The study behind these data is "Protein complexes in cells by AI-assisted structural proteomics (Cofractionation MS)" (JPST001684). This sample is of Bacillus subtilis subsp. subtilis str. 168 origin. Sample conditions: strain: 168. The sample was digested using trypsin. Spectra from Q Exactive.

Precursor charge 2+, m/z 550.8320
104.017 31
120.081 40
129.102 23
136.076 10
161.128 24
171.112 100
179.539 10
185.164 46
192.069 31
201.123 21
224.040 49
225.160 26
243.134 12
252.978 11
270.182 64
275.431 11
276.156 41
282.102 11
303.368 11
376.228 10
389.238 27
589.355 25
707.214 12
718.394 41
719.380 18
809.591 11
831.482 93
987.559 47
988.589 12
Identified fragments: none
Candidates: no peptide assigned